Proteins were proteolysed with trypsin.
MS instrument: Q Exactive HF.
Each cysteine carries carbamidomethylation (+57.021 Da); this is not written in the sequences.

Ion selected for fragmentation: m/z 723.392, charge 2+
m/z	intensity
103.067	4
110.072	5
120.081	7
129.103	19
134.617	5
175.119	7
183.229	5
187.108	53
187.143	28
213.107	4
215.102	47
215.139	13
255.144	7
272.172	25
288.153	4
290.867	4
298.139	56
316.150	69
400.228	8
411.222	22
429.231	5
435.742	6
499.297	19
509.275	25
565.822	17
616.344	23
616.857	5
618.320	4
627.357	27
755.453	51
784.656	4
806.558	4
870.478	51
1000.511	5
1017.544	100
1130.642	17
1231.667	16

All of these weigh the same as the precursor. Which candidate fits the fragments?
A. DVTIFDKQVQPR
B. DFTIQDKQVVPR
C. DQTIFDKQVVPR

A, i.e. DVTIFDKQVQPR.

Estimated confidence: 0.99
Explained peaks:
mz,ion
120.081,Imm-F
175.119,y1+
187.108,a2+
187.143,internal-TI-CO
215.102,b2+
215.139,internal-TI
255.144,y2-NH3+
272.172,y2+
288.153,a3+
298.139,b3-H2O+
316.150,b3+
400.228,y3+
411.222,b4-H2O+
429.231,b4+
435.742,y7++
499.297,y4+
509.275,y8++
565.822,y9++
616.344,y10++
627.357,y5+
755.453,y6+
870.478,y7+
1000.511,y8-NH3+
1017.544,y8+
1130.642,y9+
1231.667,y10+